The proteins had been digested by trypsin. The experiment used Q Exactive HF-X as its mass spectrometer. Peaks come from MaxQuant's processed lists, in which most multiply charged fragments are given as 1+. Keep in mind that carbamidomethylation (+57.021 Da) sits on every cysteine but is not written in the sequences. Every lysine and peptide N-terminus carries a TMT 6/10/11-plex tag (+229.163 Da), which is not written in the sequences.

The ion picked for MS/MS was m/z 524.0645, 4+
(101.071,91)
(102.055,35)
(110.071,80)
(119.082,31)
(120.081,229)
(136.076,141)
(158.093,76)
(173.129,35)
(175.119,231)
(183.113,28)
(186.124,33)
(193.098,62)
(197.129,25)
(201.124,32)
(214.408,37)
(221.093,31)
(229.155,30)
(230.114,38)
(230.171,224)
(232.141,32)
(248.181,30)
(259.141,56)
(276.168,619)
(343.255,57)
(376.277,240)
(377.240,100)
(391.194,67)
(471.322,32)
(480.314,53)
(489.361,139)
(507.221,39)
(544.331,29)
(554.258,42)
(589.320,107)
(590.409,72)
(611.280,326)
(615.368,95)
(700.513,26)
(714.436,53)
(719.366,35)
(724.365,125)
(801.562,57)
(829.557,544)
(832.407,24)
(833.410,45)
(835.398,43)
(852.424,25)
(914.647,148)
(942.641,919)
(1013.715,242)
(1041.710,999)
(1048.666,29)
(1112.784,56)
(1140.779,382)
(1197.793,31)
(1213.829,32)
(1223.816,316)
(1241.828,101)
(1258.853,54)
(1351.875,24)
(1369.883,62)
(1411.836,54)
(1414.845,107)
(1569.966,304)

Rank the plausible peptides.
IKELVVTQLGYDTR [99%]

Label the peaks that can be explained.
101.071 = imm. Q, 102.055 = imm. E, 136.076 = imm. Y, 158.093 = y1-NH3, 173.129 = internal VT-CO, 175.119 = y1, 183.113 = internal VT-H2O, 193.098 = internal GY-CO, 201.124 = internal VT, 221.093 = internal GY, 230.114 = internal TQ, 230.171 = intact tag, 259.141 = y2-NH3, 276.168 = y2, 343.255 = b1, 391.194 = y3, 554.258 = y4, 611.280 = y5, 700.513 = b2, 724.365 = y6, 801.562 = a3, 829.557 = b3, 835.398 = y7-NH3, 852.424 = y7, 914.647 = a4, 942.641 = b4, 1013.715 = a5, 1041.710 = b5, 1112.784 = a6, 1140.779 = b6, 1213.829 = a7, 1223.816 = b7-H2O, 1241.828 = b7, 1351.875 = b8-H2O, 1369.883 = b8

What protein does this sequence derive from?
ATP-dependent 6-phosphofructokinase, platelet type (PFKP, Q01813), residues 288 to 301.

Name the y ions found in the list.
y1, y2, y3, y4, y5, y6 and y7.